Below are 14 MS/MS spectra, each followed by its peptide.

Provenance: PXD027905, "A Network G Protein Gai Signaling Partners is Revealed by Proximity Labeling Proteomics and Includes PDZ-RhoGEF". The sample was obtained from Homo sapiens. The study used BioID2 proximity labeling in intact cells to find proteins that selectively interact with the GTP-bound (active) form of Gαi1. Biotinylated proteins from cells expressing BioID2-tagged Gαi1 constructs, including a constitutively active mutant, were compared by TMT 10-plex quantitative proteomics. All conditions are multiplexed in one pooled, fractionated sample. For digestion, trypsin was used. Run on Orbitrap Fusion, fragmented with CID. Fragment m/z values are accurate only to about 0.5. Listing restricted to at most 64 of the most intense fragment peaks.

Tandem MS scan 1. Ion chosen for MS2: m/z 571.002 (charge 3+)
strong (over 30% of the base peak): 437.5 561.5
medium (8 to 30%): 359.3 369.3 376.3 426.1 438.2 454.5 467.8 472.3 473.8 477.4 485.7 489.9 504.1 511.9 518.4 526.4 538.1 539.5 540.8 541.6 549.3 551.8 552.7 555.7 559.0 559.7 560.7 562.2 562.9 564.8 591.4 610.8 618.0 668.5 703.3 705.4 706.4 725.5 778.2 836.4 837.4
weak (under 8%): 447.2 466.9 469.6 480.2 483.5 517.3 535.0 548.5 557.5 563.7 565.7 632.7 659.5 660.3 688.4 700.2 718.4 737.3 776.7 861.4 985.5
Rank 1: (tmt)-EHLQLGVNNTK(tmt)
Estimated probability: 99%
Not ruled out: none close
Chemical formula: C69[13C]8H129N19[15N]2O22 | Theoretical neutral mass: 1709.9830 Da | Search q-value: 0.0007 | Order not fixed by the main ion series: E1-Q4
Fragment matches: 359.3 is b1 or y1-NH3, 369.3 is b4^2, 376.3 is y1, 426.1 is b5^2, 454.5 is b6^2, 477.4 is y2, 504.1 is b7^2, 551.8 is y8^2 or b8-H2O^2, 591.4 is y3, 618.0 is b9^2, 659.5 is b10-H2O^2, 688.4 is y4-NH3, 705.4 is y4, 737.3 is b4, 861.4 is y6

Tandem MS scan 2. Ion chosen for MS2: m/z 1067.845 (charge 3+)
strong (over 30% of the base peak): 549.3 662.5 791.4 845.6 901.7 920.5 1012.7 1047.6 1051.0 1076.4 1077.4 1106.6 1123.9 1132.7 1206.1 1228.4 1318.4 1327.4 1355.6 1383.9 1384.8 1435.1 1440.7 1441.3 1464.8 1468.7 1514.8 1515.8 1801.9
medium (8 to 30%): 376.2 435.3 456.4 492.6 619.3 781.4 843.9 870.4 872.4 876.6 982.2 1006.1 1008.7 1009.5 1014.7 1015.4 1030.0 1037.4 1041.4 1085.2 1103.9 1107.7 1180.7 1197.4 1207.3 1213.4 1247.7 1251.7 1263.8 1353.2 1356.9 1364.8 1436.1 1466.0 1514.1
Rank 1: (tmt)-LIYGTVTEDNEEEDDDTLEELGGLFR
Estimated probability: 99%
Not ruled out: none close
Chemical formula: C135[13C]4H214N31[15N]O54 | Theoretical neutral mass: 3200.5088 Da | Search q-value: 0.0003 | Order not fixed by the main ion series: L1-I2, T7-E8, D9-E11, E12-T17
Fragment matches: 435.3 is y3, 456.4 is b2, 549.3 is y5, 619.3 is b3, 662.5 is y6, 791.4 is y7, 876.6 is b6, 920.5 is y8, 1085.2 is b17^2, 1106.6 is b8, 1107.7 is b8 iso1, 1132.7 is b18-H2O^2, 1206.1 is b19^2, 1213.4 is y21^2, 1263.8 is y22^2, 1318.4 is b21-H2O^2, 1327.4 is b21^2, 1355.6 is b22^2, 1364.8 is y12 or y24-H2O^2, 1383.9 is b23^2, 1440.7 is b24^2, 1464.8 is b11, 1466.0 is b11 iso1, 1514.1 is b25^2

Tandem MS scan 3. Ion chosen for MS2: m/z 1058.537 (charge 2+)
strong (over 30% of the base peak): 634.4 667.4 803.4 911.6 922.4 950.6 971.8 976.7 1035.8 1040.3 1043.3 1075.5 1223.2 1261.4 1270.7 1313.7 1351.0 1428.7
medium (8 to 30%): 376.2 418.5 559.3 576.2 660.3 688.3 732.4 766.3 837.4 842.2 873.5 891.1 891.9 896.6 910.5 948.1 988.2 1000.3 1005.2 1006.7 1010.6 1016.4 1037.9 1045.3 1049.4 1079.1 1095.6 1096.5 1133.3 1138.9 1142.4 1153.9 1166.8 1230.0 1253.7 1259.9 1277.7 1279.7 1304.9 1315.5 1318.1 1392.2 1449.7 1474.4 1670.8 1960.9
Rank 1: (tmt)-SELEDFLSEAVC(cam)MK(tmt)
Estimated probability: 99%
Not ruled out: none close
Chemical formula: C86[13C]8H152N18[15N]2O30S2 | Theoretical neutral mass: 2115.0634 Da | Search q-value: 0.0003 | Order not fixed by the main ion series: S1-E2, L7-E9, C12-M13
Fragment matches: 376.2 is y1, 418.5 is a2, 559.3 is b3, 667.4 is y3, 688.3 is b4, 766.3 is y4, 803.4 is b5, 837.4 is y5, 950.6 is b6, 1049.4 is p-H2O^2, 1166.8 is y8, 1279.7 is b9, 1313.7 is y9, 1428.7 is y10, 1449.7 is b11, 1670.8 is y12

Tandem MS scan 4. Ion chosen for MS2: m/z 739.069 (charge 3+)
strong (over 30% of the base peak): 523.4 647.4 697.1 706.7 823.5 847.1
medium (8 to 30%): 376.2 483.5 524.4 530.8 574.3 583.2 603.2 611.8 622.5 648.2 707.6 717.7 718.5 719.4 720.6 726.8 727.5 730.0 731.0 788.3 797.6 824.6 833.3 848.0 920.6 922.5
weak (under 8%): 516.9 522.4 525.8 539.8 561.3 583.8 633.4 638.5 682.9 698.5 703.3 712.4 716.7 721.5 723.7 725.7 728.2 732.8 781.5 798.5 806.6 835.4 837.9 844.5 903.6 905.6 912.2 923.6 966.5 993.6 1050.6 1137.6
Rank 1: (tmt)-NFYSHSLSGAVSNVFK(tmt)
Estimated probability: 99%
Not ruled out: none close
Chemical formula: C96[13C]8H157N23[15N]2O28 | Theoretical neutral mass: 2214.1839 Da | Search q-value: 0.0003 | Order not fixed by the main ion series: N1-Y3, S4-S6, S12-N13
Fragment matches: 376.2 is y1, 483.5 is b6^2, 523.4 is y2, 524.4 is y2 iso1, 525.8 is y8^2, 539.8 is b7^2, 574.3 is b8-H2O^2, 583.2 is b8^2, 611.8 is b9^2, 622.5 is y3, 647.4 is b10^2, 697.1 is b11^2, 719.4 is y4-NH3, 781.5 is y13^2, 797.6 is b13^2, 806.6 is y5-NH3, 823.5 is y5, 824.6 is y5 iso1, 847.1 is b14^2, 905.6 is y6-NH3, 920.6 is b15^2, 922.5 is y6, 923.6 is y6 iso1, 993.6 is y7, 1050.6 is y8, 1137.6 is y9

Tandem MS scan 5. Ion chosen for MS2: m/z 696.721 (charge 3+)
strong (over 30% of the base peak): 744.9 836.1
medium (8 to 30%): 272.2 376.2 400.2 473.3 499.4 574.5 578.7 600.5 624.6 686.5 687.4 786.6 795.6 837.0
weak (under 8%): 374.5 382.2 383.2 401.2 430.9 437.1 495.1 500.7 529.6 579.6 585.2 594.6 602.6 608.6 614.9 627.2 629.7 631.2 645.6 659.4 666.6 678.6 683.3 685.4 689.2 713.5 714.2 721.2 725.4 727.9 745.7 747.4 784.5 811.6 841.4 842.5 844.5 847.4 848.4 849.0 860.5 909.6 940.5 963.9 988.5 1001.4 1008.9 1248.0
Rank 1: (tmt)-FAADLLQC(cam)VQLTVQPR
Estimated probability: 99%
Not ruled out: none close
Chemical formula: C90[13C]4H155N24[15N]O26S | Theoretical neutral mass: 2087.1400 Da | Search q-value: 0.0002 | Order not fixed by the main ion series: F1-D4, Q7-C8, P15-R16
Fragment matches: 272.2 is y2, 382.2 is y3-H2O, 400.2 is y3, 401.2 is y3 iso1, 499.4 is y4, 600.5 is y5, 614.9 is y10^2, 624.6 is b9^2, 713.5 is y6, 727.9 is y12^2, 744.9 is b11^2, 747.4 is b5, 786.6 is b12-H2O^2, 795.6 is b12^2, 836.1 is b13-H2O^2, 841.4 is y7, 860.5 is b6, 940.5 is y8

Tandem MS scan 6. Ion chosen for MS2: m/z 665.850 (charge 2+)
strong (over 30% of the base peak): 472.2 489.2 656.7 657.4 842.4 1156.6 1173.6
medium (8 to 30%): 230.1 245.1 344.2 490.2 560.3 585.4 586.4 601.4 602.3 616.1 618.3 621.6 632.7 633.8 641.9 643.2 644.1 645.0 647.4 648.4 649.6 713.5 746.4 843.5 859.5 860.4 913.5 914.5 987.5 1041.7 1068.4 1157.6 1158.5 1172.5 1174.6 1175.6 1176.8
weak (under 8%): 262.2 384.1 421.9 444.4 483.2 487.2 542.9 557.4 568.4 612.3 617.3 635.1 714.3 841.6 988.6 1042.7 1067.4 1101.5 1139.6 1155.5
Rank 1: (tmt)-NQLQEAQDR
Estimated probability: 99%
Not ruled out: none close
Chemical formula: C51[13C]4H92N17[15N]O20 | Theoretical neutral mass: 1329.6840 Da | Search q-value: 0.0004 | Order not fixed by the main ion series: none
Fragment matches: 245.1 is y4^2, 344.2 is b1, 444.4 is a2, 472.2 is b2, 489.2 is y4, 490.2 is y4 iso1, 557.4 is a3, 568.4 is b3-NH3, 585.4 is b3, 618.3 is y5, 656.7 is p-H2O^2, 713.5 is b4, 714.3 is b4 iso1, 746.4 is y6, 842.4 is b5, 843.5 is b5 iso1, 859.5 is y7, 860.4 is y7 iso1, 913.5 is b6, 914.5 is b6 iso1, 987.5 is y8, 988.6 is y8 iso1, 1041.7 is b7, 1042.7 is b7 iso1, 1139.6 is b8-NH3, 1156.6 is b8, 1157.6 is b8 iso1

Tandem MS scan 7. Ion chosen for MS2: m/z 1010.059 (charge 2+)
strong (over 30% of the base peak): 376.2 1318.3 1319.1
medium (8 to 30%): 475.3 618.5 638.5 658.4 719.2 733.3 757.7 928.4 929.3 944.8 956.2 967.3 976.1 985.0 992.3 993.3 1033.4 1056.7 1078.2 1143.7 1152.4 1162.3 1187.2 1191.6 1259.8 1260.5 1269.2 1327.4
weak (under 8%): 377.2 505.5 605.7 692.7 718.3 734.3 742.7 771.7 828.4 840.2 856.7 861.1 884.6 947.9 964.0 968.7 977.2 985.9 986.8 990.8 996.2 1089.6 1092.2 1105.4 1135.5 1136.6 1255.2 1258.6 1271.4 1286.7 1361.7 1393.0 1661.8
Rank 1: (tmt)-AVEELLEC(cam)LDLEK(tmt)
Estimated probability: 90%
Not ruled out: none close
Chemical formula: C83[13C]8H153N17[15N]2O29S | Theoretical neutral mass: 2018.1011 Da | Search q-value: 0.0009 | Order not fixed by the main ion series: A1-E4, E7-L9
Fragment matches: 376.2 is y1, 377.2 is y1 iso1, 505.5 is y2, 618.5 is y3, 658.4 is b4, 733.3 is y4, 771.7 is b5, 828.4 is y5-H2O, 884.6 is b6, 1135.5 is y7, 1258.6 is a9, 1286.7 is b9, 1361.7 is y9

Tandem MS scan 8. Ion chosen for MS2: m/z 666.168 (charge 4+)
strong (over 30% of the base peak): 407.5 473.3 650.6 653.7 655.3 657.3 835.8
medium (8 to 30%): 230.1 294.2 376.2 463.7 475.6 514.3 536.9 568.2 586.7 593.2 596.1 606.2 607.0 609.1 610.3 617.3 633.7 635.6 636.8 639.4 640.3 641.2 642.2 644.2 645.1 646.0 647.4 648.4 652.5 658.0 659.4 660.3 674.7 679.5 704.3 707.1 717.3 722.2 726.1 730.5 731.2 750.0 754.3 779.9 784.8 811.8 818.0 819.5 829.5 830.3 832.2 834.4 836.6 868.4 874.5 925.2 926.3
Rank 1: (tmt)-K(tmt)LLITGTEQFNQK(tmt)PK(tmt)
Estimated probability: 99%
Not ruled out: none close
Chemical formula: C111[13C]16H213N25[15N]4O31 | Theoretical neutral mass: 2660.6400 Da | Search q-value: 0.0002 | Order not fixed by the main ion series: K1-L3, G6-E8, F10-K13
Fragment matches: 376.2 is y1, 407.5 is b3^2, 473.3 is y2, 658.0 is b8^2, 674.7 is y7^2, 722.2 is b9^2, 818.0 is y10^2, 868.4 is y11^2, 925.2 is y12^2

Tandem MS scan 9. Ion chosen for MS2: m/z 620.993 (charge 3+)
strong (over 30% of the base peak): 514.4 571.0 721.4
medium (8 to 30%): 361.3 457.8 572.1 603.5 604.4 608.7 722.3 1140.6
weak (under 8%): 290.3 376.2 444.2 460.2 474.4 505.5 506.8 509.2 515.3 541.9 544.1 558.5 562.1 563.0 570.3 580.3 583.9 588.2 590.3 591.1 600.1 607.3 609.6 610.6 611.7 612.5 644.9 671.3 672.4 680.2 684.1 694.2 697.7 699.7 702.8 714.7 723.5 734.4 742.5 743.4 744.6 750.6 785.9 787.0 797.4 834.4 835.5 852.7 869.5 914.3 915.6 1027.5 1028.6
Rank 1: (tmt)-SGPSLNELIPDGYNR
Estimated probability: 99%
Not ruled out: none close
Chemical formula: C78[13C]4H130N21[15N]O27 | Theoretical neutral mass: 1859.9580 Da | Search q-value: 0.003 | Order not fixed by the main ion series: S1-L5, N6-E7, P10-D11, G12-Y13, N14-R15
Fragment matches: 361.3 is y6^2, 457.8 is b7^2, 509.2 is y4, 514.4 is b8^2, 571.0 is b9^2, 671.3 is b5, 721.4 is y6, 722.3 is y6 iso1, 787.0 is b13^2, 834.4 is y7, 835.5 is y7 iso1, 1027.5 is b8, 1028.6 is b8 iso1, 1140.6 is b9

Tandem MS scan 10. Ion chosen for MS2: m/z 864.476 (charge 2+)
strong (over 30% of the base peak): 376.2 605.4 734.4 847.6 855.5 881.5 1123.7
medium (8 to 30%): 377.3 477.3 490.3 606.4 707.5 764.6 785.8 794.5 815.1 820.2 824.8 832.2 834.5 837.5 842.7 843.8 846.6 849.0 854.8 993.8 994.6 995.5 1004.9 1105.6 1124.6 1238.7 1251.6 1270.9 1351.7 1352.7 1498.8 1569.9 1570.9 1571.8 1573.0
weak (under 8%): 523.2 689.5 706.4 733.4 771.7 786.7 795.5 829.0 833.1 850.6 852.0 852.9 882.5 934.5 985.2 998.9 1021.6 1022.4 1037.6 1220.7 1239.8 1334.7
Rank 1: (tmt)-FLDEISSTETK(tmt)
Estimated probability: 99%
Not ruled out: none close
Chemical formula: C71[13C]8H128N14[15N]2O26 | Theoretical neutral mass: 1726.9395 Da | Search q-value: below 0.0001 | Order not fixed by the main ion series: none
Fragment matches: 376.2 is y1, 377.3 is b1, 477.3 is y2, 490.3 is b2, 605.4 is b3, 606.4 is y3, 689.5 is y4-H2O, 706.4 is a4, 707.5 is y4, 734.4 is b4, 794.5 is y5, 795.5 is y5 iso1, 847.6 is b5, 855.5 is p-H2O^2, 881.5 is y6, 882.5 is y6 iso1, 934.5 is b6, 994.6 is y7, 995.5 is y7 iso1, 1021.6 is b7, 1105.6 is y8-H2O, 1123.7 is y8, 1124.6 is y8 iso1, 1220.7 is y9-H2O, 1238.7 is y9, 1239.8 is y9 iso1, 1251.6 is b9, 1351.7 is y10, 1352.7 is b10

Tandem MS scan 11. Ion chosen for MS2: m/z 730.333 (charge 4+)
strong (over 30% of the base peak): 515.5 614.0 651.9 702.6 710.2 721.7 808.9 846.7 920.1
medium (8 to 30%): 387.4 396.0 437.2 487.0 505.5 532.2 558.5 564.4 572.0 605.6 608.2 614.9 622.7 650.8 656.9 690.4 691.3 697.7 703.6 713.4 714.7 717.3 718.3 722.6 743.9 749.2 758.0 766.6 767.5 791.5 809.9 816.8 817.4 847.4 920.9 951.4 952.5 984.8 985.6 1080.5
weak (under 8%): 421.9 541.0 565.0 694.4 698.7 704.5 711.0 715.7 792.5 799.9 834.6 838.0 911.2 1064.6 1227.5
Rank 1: (tmt)-FQGQTC(cam)EM(ox)C(cam)QTC(cam)LGVC(cam)AEHK(tmt)
Estimated probability: 99%
Not ruled out: none close
Chemical formula: C113[13C]8H194N32[15N]2O39S5 | Theoretical neutral mass: 2917.3055 Da | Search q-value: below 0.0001 | Order not fixed by the main ion series: F1-Q2, G3-Q4, A17-K20
Fragment matches: 437.2 is y5^2, 487.0 is y6^2, 505.5 is b2, 515.5 is y7^2, 572.0 is y8^2, 614.0 is y13^3, 651.9 is y9^2, 656.9 is y14^3, 690.4 is b4, 691.3 is b4 iso1, 702.6 is y10^2, 710.2 is y15^3, 713.4 is y4, 743.9 is y16^3, 766.6 is y11^2, 791.5 is b5, 792.5 is b5 iso1, 808.9 is b11^2, 846.7 is y12^2, 911.2 is y13-H2O^2, 920.1 is y13^2, 951.4 is b6, 984.8 is y14^2, 1064.6 is y15^2, 1080.5 is b7, 1227.5 is b8

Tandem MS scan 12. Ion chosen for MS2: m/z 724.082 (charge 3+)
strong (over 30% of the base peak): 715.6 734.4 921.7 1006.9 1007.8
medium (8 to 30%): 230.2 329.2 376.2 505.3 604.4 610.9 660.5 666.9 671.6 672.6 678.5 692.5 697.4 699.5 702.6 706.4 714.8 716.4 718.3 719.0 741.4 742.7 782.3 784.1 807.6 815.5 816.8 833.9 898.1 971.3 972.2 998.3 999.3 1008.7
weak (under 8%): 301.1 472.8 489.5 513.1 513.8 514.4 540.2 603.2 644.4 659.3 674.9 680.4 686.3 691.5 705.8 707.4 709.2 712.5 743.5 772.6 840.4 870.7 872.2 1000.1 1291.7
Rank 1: (tmt)-VVEEEK(tmt)QEHVEK(tmt)
Estimated probability: 99%
Not ruled out: none close
Chemical formula: C87[13C]12H163N20[15N]3O30 | Theoretical neutral mass: 2169.2250 Da | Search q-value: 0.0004 | Order not fixed by the main ion series: K6-Q7
Fragment matches: 301.1 is a1, 329.2 is b1, 376.2 is y1, 505.3 is y2, 604.4 is y3, 678.5 is y7^2, 686.3 is b4, 706.4 is b8-H2O^2, 715.6 is b8^2, 718.3 is p-H2O^3, 734.4 is y8-H2O^2 or y8-NH3^2, 741.4 is y4, 784.1 is b9^2, 807.6 is y9^2, 815.5 is b5, 833.9 is b10^2, 870.7 is y5, 872.2 is y10^2, 898.1 is b11^2, 921.7 is y11^2

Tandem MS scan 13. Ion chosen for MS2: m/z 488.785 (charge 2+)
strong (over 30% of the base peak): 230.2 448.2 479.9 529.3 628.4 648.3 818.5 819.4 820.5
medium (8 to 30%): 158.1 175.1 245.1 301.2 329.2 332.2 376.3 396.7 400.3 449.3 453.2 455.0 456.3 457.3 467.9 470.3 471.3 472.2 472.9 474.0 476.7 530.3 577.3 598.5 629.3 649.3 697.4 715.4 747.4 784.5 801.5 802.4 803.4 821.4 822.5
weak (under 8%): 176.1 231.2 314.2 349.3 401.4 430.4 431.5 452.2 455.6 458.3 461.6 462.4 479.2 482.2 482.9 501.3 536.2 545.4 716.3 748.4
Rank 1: (tmt)-VAEVSSR
Estimated probability: 99%
Not ruled out: none close
Chemical formula: C38[13C]4H74N11[15N]O14 | Theoretical neutral mass: 975.5552 Da | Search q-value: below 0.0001 | Order not fixed by the main ion series: none
Fragment matches: 158.1 is y1-NH3, 175.1 is y1, 245.1 is y2-NH3, 301.2 is a1, 329.2 is b1, 332.2 is y3-NH3, 349.3 is y3, 400.3 is b2, 448.2 is y4, 449.3 is y4 iso1, 479.9 is p-H2O^2, 501.3 is a3, 529.3 is b3, 530.3 is b3 iso1, 577.3 is y5, 628.4 is b4, 629.3 is b4 iso1, 648.3 is y6, 649.3 is y6 iso1, 697.4 is b5-H2O, 715.4 is b5, 716.3 is b5 iso1, 784.5 is b6-H2O, 802.4 is b6, 803.4 is b6 iso1

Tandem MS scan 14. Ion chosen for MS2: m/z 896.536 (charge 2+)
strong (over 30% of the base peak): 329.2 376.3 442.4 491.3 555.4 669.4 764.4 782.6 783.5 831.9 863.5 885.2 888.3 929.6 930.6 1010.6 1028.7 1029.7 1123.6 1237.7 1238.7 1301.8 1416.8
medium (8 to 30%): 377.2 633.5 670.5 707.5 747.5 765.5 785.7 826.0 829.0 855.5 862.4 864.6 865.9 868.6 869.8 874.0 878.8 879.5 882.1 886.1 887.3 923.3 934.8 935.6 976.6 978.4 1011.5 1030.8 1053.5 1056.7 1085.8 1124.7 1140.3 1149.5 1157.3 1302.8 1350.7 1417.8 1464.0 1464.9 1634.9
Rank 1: (tmt)-VLINLFVGTDDK(tmt)
Estimated probability: 99%
Not ruled out: none close
Chemical formula: C77[13C]8H140N16[15N]2O23 | Theoretical neutral mass: 1791.0548 Da | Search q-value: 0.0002 | Order not fixed by the main ion series: T9-D10
Fragment matches: 329.2 is b1, 376.3 is y1, 377.2 is y1 iso1, 442.4 is b2, 491.3 is y2, 555.4 is b3, 669.4 is b4, 670.5 is b4 iso1, 707.5 is y4, 747.5 is y5-NH3, 764.4 is y5, 782.6 is b5, 863.5 is y6, 864.6 is y6 iso1, 929.6 is b6, 930.6 is b6 iso1, 1010.6 is y7, 1011.5 is y7 iso1, 1028.7 is b7, 1029.7 is b7 iso1, 1085.8 is b8, 1123.6 is y8, 1124.7 is y8 iso1, 1237.7 is y9, 1238.7 is y9 iso1, 1301.8 is b10, 1302.8 is b10 iso1, 1350.7 is y10, 1416.8 is b11, 1417.8 is b11 iso1, 1464.0 is y11, 1464.9 is y11 iso1